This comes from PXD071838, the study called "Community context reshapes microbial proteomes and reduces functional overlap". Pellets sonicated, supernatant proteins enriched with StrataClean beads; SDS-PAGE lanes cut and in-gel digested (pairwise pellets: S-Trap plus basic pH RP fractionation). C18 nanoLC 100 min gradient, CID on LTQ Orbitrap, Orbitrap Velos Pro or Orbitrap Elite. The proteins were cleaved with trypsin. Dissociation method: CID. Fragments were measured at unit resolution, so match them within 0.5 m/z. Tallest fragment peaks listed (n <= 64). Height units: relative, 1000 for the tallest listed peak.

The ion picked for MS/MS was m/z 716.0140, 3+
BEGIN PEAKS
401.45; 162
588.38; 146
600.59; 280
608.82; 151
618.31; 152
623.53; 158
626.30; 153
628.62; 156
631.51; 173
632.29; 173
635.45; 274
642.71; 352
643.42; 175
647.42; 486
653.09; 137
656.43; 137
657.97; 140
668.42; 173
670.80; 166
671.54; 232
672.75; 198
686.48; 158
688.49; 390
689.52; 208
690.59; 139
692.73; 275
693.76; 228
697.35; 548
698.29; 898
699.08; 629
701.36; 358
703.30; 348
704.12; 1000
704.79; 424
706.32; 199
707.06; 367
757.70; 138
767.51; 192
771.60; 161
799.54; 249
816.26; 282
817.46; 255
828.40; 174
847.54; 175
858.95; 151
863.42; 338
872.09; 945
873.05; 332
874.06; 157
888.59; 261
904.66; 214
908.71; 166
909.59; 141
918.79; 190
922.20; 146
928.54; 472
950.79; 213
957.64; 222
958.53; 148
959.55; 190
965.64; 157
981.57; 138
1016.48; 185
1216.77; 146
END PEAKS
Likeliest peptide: NNTGYVLTYSDTEGNIIGSK
Reliability: probable
Could also be: none
Formula: C92H144N24O35 | Intensity explained: 23% | Bond coverage: 7 of 19 | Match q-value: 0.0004 | Organism: Butyrivibrio fibrisolvens | Measured neutral mass: 2145.020 Da
Ions assigned: y6 at 631.51; b6-NH3 at 632.29; y12++ at 642.71; b12-H2O++ at 656.43; y7 at 688.49; y7 13C at 689.52; y13++ at 692.73; b8 at 863.42; b16++ at 872.09; b17++ at 928.54; y18++ at 959.55; y19++ or y10-NH3 at 1016.48